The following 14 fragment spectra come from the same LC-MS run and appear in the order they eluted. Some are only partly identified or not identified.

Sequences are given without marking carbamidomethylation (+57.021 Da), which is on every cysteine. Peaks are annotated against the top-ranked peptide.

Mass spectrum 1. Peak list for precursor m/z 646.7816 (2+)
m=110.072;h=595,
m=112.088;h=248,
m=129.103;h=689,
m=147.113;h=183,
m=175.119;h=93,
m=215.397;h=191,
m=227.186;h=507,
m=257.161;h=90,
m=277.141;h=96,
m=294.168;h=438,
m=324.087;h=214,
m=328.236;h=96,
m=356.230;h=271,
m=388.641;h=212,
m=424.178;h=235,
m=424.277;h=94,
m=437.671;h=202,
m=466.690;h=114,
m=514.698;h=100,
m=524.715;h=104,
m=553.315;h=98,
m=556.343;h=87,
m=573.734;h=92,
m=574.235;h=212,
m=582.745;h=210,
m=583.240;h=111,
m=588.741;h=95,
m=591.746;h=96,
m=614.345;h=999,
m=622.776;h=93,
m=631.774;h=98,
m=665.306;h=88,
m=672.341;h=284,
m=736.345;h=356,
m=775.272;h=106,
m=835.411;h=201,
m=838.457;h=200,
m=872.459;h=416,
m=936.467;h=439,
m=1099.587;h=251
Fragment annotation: y1-18 at 129.103; imm. H at 110.072; b2 at 294.168; imm. R-17 at 112.088; b7(2+) at 437.671; y1 at 147.113; b6 at 775.272; b2-17 at 277.141; b10(2+) at 573.734
Putative IDs:
- HRIEDAVSNAK and an iron(III) ion in place of three protons (+52.911 Da), position not fixed by the fragments	toss-up, 40%
Measured neutral mass: 1291.549 Da

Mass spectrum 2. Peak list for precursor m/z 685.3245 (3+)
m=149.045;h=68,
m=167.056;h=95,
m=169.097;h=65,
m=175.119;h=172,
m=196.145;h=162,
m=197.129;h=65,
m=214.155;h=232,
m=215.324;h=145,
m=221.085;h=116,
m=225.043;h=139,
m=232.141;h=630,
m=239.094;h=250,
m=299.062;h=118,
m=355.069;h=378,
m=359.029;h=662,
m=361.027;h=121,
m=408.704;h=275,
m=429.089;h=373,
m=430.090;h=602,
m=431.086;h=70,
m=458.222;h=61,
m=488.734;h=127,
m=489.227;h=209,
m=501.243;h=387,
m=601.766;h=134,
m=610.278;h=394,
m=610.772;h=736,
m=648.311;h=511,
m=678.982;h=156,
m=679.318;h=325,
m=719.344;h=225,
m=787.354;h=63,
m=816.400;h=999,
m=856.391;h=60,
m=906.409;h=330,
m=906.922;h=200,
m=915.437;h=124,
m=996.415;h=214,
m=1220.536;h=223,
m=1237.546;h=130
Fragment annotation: y8 at 816.400; b11-17(2+) at 610.772; y2 at 232.141; y6 at 648.311; b11-18(2+) at 610.278; y5 at 501.243; y17(2+) at 906.409; precursor-17(3+) at 679.318; y8(2+) at 408.704; a2 at 214.155; y7 at 719.344; b11-17 at 1220.536; b9-17(2+) at 489.227; y1 at 175.119; precursor-18(3+) at 678.982; b11 at 1237.546; b9-18(2+) at 488.734; internal-PA at 169.097; y15(2+) at 787.354
Putative IDs:
- QLTHARGDDQDPAFGPDGR at M+1	very likely, 90%
Share of listed intensity explained: 60%
Bonds covered: 8 of 18
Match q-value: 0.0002
Measured neutral mass: 2052.952 Da (M+1 peak)

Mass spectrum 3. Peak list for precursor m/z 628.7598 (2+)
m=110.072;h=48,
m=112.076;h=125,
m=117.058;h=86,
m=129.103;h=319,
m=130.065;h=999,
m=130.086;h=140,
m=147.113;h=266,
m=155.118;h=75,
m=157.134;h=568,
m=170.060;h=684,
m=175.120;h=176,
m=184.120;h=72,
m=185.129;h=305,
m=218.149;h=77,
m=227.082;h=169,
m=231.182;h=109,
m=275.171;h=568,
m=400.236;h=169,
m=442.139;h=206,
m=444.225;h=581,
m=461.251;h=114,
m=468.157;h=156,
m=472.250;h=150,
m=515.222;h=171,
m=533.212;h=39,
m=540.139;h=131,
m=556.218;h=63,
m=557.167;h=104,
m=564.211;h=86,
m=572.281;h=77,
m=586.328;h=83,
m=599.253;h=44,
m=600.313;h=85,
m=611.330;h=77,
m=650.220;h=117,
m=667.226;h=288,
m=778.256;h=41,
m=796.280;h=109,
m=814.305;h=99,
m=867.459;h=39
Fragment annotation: y4-17 at 444.225; a2 at 157.134; y3 at 275.171; y1-18 at 129.103; b2 at 185.129; b6 at 667.226; y1 at 147.113; y1-17 at 130.086; y4 at 461.251; y2 at 218.149; y5-18 at 572.281; b7-18 at 778.256
Putative IDs:
- ALEGDKEWGAK with an iron(III) ion in place of three protons (+52.911 Da) (unlocalised)	very likely, 90%
Measured neutral mass: 1255.505 Da

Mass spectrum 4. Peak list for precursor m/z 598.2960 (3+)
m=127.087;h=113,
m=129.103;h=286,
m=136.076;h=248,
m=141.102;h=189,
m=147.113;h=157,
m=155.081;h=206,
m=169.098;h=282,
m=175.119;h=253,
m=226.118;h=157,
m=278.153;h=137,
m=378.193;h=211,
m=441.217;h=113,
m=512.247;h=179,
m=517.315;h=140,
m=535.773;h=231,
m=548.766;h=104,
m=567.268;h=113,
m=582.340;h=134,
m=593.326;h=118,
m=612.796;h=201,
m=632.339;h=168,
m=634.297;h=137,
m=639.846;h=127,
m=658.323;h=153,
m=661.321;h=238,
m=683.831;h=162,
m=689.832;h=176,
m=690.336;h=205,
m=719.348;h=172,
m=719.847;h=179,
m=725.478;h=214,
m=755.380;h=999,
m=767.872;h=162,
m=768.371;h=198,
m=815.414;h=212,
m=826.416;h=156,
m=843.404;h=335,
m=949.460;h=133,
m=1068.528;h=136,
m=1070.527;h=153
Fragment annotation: a2 at 129.103; y14(2+) M+1 at 768.371; y13(2+) M+1 at 719.847; y13(2+) at 719.348; y14(2+) at 767.872; y12(2+) at 683.831; y1 at 147.113; y11(2+) at 634.297; y2 at 278.153
Putative IDs:
- VGTPAVTTQGMREGEMK at M+1	very likely, 90%
Share of listed intensity explained: 20%
Bonds covered: 6 of 16
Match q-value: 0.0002
Measured neutral mass: 1791.866 Da (M+1 peak)

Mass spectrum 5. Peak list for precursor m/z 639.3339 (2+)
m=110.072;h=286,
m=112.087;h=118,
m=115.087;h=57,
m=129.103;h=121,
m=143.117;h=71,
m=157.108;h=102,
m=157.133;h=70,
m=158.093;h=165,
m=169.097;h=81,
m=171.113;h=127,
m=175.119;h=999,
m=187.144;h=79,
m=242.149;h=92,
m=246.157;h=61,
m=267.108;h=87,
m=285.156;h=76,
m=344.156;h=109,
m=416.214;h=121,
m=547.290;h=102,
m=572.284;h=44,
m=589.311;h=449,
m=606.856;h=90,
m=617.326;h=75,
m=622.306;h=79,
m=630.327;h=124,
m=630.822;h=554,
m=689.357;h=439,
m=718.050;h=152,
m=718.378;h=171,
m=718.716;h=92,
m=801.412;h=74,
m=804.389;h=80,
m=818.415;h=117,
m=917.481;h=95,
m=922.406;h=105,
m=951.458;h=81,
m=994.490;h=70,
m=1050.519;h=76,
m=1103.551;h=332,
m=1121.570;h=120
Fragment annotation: y1 at 175.119; precursor-17(2+) at 630.822; b5 at 589.311; y7 at 689.357; b11 at 1103.551; y1-17 at 158.093; internal-AV at 171.113; precursor-18(2+) at 630.327; y11 at 1121.570; imm. R-17 at 112.087; b8 at 818.415; y3-17 at 344.156; y1-18 at 157.108; b9 at 917.481; y9 at 951.458; y8 at 804.389; y10 at 1050.519; internal-AV-28 at 143.117; b5-17 at 572.284
Putative IDs:
- RAVFDTAGVADR	near certain, 99%
Share of listed intensity explained: 66%
Bonds covered: 8 of 11
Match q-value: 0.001
Measured neutral mass: 1276.653 Da

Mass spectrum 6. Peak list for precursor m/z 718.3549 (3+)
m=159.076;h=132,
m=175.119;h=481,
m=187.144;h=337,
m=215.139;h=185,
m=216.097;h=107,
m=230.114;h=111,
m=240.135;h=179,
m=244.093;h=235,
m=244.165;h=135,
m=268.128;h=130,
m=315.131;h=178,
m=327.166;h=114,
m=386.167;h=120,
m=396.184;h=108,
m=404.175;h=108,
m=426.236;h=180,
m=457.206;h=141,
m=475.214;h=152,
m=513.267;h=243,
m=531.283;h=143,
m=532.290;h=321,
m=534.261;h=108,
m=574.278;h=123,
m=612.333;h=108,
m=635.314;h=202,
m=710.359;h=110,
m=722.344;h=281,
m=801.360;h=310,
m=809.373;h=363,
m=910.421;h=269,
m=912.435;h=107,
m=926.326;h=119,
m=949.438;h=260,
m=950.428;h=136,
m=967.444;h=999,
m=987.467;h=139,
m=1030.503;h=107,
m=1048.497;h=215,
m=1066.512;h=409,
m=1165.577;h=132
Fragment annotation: y10 at 967.444; y1 at 175.119; y11 at 1066.512; y8 at 809.373; y7 at 722.344; y9 at 910.421; y10-18 at 949.438; b3-18 at 244.093; y11-18 at 1048.497; y6 at 635.314; internal-PTGAV at 426.236; b4-18 at 315.131; b6 at 475.214; b6-18 at 457.206; b12 at 987.467; y10-17 at 950.428; internal-SA at 159.076; y12 at 1165.577; b7 at 574.278; b5-18 at 386.167; internal-PTGA at 327.166; internal-SAA at 230.114; b5 at 404.175; y5 at 534.261; y8-18(2+) at 396.184; internal-TN at 216.097
Putative IDs:
- SSSAAAVSPTGAVVGTSSTNSGTR at M+1	near certain, 99%
Share of listed intensity explained: 70%
Bonds covered: 12 of 23
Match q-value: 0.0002
Measured neutral mass: 2152.043 Da (M+1 peak)

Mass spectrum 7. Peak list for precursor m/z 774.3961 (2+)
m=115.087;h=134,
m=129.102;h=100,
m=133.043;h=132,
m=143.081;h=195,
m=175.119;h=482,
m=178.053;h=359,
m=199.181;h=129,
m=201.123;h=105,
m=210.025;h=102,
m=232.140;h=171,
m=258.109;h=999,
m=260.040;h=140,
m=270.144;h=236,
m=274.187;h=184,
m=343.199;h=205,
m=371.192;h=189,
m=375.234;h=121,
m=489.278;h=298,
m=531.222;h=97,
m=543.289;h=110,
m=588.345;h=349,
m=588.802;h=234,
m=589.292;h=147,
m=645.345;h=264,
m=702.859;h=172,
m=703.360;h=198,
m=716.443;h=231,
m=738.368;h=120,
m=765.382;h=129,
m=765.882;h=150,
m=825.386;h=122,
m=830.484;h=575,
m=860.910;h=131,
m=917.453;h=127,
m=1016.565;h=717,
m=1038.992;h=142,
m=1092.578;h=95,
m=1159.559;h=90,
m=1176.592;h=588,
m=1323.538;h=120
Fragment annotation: b3 at 258.109; y8 at 1016.565; y9 at 1176.592; y7 at 830.484; y1 at 175.119; y5 at 588.345; y4 at 489.278; y10(2+) at 645.345; y9(2+) at 588.802; y6 at 716.443; a4 at 343.199; y11(2+) M+1 at 703.360; b2 at 143.081; b4 at 371.192; y2 at 274.187; y11(2+) at 702.859; precursor-17(2+) M+1 at 765.882; a2 at 115.087; imm. C(cam) at 133.043; precursor-17(2+) at 765.382; y3 at 375.234; y12(2+) at 738.368; internal-TV at 201.123; b5 at 531.222; y9-17 at 1159.559
Putative IDs:
- AADLCWNKVNTVR at M+1	near certain, 99%
Share of listed intensity explained: 76%
Bonds covered: 12 of 12
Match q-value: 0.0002
Measured neutral mass: 1546.778 Da (M+1 peak)

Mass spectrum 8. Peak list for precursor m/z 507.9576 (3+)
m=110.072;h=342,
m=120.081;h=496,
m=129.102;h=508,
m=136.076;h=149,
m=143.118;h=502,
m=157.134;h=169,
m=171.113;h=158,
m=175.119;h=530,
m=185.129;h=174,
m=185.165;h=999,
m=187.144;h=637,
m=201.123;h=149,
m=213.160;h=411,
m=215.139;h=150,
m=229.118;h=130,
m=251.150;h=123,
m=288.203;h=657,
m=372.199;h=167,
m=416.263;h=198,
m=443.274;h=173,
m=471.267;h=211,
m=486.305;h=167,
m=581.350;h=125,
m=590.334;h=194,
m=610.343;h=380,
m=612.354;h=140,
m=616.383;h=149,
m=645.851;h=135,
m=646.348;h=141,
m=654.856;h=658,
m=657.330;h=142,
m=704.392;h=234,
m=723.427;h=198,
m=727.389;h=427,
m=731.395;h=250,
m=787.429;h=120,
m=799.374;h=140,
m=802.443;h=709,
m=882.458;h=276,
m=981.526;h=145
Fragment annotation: a2 at 185.165; y12(2+) at 654.856; y1 at 175.119; b2 at 213.160; y13(2+) at 704.392; y11(2+) at 590.334; y12-17(2+) at 646.348; y12-18(2+) at 645.851
Putative IDs:
- LVEQRPDGLAGLPR at M+1	likely, 80%
Measured neutral mass: 1520.851 Da (M+1 peak)

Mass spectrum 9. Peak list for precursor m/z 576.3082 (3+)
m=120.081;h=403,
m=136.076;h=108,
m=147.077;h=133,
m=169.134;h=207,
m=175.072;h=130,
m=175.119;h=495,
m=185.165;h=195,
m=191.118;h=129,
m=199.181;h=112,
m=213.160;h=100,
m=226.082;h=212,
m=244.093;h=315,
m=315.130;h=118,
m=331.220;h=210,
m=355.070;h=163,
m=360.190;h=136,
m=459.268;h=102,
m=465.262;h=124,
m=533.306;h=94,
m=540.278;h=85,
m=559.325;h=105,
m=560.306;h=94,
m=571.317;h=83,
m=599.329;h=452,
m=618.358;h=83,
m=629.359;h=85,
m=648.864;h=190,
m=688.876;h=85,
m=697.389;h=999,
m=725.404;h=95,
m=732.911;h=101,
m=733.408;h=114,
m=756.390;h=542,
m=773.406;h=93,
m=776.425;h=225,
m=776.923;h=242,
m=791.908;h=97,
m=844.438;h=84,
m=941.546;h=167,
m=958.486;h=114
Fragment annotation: y12(2+) at 697.389; y1 at 175.119; y10(2+) at 599.329; b3-18 at 244.093; y14(2+) M+1 at 776.923; y14(2+) at 776.425; y2 at 331.220; internal-IV-28 at 185.165; y11(2+) at 648.864; a2 at 147.077; b2 at 175.072; b4-18 at 315.130; y13(2+) M+1 at 733.408; y13(2+) at 732.911; internal-IV at 213.160; y12-17(2+) at 688.876
Putative IDs:
- SSSAPVGPAIVWQDRR at M+1	very likely, 90%
Share of listed intensity explained: 54%
Bonds covered: 7 of 15
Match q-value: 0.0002
Measured neutral mass: 1725.903 Da (M+1 peak)

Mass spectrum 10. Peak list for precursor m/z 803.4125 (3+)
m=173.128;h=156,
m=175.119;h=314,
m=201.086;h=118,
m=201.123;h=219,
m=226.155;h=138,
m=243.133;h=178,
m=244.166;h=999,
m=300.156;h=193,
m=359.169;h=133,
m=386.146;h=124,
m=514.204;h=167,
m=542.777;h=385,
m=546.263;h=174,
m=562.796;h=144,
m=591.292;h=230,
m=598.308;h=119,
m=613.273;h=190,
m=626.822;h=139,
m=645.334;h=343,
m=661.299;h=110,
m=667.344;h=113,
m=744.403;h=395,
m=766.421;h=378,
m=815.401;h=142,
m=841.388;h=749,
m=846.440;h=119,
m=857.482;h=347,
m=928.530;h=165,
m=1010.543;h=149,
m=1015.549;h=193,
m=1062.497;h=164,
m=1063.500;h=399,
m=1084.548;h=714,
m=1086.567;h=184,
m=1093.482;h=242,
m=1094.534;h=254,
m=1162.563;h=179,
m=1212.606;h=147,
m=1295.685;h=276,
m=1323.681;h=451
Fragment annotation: y2 at 244.166; y9 at 1084.548; b14 at 1323.681; y9(2+) at 542.777; b8 at 766.421; a14 at 1295.685; internal-PCQQV at 613.273; internal-PCQQ at 514.204; b10 at 1010.543; y11 at 1212.606; b11(2+) at 562.796; b13(2+) at 626.822; y2-18 at 226.155; internal-PFN at 359.169; b9-17 at 846.440
Putative IDs:
- VGGADRPLPFNAGAPCQQVLDPK at M+1	very likely, 90%
Share of listed intensity explained: 44%
Bonds covered: 7 of 22
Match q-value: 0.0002
Measured neutral mass: 2407.216 Da (M+1 peak)

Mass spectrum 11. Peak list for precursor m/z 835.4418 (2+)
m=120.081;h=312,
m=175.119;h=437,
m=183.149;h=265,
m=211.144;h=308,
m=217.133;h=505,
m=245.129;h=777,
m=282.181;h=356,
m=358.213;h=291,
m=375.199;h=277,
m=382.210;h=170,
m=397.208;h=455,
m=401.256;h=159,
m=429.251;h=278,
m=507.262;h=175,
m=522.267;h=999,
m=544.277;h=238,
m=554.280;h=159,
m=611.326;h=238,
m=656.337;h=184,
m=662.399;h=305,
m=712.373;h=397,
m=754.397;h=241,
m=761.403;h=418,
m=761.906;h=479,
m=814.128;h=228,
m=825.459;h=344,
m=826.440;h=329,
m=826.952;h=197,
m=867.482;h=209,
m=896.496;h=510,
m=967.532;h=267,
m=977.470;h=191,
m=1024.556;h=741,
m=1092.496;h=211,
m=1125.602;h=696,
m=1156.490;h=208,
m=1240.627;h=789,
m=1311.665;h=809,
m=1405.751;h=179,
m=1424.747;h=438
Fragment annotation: y13 at 1311.665; y12 at 1240.627; b2 at 245.129; y10 at 1024.556; y11 at 1125.602; y8 at 896.496; a2 at 217.133; y15(2+) M+1 at 761.906; internal-PLAD at 397.208; y14 at 1424.747; y1 at 175.119; y15(2+) at 761.403; y6 at 712.373; internal-PLA at 282.181; y7 at 825.459; imm. F at 120.081; internal-PL at 211.144; b3 at 358.213; b4 at 429.251; y3 at 375.199; y9 at 967.532; internal-PL-28 at 183.149; y5 at 611.326; b5 at 544.277; y13(2+) at 656.337; a4 at 401.256
Putative IDs:
- FPLADTGAALTHVAER at M+1	near certain, 99%
Share of listed intensity explained: 74%
Bonds covered: 13 of 15
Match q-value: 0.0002
Measured neutral mass: 1668.869 Da (M+1 peak)

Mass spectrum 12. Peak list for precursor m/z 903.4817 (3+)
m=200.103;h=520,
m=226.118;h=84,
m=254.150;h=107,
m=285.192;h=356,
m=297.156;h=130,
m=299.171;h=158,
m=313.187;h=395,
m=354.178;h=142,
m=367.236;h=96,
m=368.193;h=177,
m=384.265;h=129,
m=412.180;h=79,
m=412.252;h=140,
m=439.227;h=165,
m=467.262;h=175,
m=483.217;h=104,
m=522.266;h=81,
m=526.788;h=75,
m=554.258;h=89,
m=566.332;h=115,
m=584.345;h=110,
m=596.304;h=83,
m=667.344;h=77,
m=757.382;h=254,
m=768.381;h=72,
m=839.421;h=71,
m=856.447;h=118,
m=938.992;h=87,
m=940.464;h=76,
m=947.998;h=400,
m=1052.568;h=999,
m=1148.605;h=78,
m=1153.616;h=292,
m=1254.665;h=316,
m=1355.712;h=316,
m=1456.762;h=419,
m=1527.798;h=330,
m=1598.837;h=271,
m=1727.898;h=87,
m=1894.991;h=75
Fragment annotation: y9 at 1052.568; b3 at 200.103; y13 at 1456.762; y19(2+) at 947.998; b4 at 313.187; a4 at 285.192; y14 at 1527.798; y11 at 1254.665; y12 at 1355.712; y10 at 1153.616; y15 at 1598.837; y6 at 757.382; internal-PAGAA at 368.193; internal-PAGAAA at 439.227; b5 at 412.252; internal-PAGA at 297.156; y7 at 856.447; b7-18 at 566.332; b7 at 584.345; y19-18(2+) at 938.992; internal-PAG at 226.118; y9(2+) at 526.788; y19 at 1894.991; y7-17 at 839.421
Putative IDs:
- GAAIVTALDPAGAAATTTTPVVSCHVVR at M+2	near certain, 99%
Share of listed intensity explained: 79%
Bonds covered: 14 of 27
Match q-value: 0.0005
Measured neutral mass: 2707.423 Da (M+2 peak)

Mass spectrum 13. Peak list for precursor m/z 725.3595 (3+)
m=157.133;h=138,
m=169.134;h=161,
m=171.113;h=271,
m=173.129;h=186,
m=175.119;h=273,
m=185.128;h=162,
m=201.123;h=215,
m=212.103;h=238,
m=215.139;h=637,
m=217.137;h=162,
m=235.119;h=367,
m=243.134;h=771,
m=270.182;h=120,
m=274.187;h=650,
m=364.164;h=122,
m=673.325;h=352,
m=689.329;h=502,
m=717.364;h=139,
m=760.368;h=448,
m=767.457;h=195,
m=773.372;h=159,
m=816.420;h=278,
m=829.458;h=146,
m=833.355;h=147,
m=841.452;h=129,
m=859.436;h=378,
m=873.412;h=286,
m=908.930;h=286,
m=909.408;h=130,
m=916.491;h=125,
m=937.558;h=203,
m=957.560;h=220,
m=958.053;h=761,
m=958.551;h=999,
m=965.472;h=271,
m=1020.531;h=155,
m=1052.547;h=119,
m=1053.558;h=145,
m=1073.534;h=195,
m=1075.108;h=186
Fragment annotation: b2 at 243.134; y2 at 274.187; a2 at 215.139; y7 at 816.420; y1 at 175.119; y9 M+1 at 1053.558; y9 at 1052.547
Putative IDs:
- IELAAETEFDHVVVNDDVR at M+3	very likely, 85%
Share of listed intensity explained: 25%
Bonds covered: 5 of 18
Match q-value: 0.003
Measured neutral mass: 2173.057 Da (M+3 peak)

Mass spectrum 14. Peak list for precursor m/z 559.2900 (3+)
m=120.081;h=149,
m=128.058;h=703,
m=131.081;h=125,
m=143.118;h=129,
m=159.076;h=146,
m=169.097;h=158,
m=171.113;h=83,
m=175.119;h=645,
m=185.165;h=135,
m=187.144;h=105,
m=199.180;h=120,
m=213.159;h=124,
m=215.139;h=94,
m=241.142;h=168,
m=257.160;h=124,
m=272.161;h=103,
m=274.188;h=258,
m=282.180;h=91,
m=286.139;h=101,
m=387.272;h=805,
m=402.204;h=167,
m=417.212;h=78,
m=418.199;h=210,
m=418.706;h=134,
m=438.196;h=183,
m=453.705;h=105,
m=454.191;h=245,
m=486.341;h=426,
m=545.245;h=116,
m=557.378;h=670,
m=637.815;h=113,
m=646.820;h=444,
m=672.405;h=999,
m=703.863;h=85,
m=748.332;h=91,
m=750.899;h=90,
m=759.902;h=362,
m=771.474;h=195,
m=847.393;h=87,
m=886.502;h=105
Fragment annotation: y6 at 672.405; y3 at 387.272; y5 at 557.378; y1 at 175.119; y4 at 486.341; y2 at 274.188; y7 at 771.474; internal-PA at 169.097; b2 at 159.076; internal-VI-28 at 185.165; internal-AV-28 at 143.118; a2 at 131.081; y2-17 at 257.160; internal-VI at 213.159; b3 at 272.161; internal-VDA at 286.139; internal-LPA at 282.180; internal-AV at 171.113
Putative IDs:
- SALLPAIADVDAVIVR, carrying an iron(III) ion in place of three protons (+52.911 Da) at an undetermined site	very likely, 90%
Measured neutral mass: 1674.848 Da

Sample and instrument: The sample derives from Frankia alni ACN14a. Experimental condition: strain: ACN14a. The peptides come from proteins digested with trypsin. Instrument used: Q Exactive.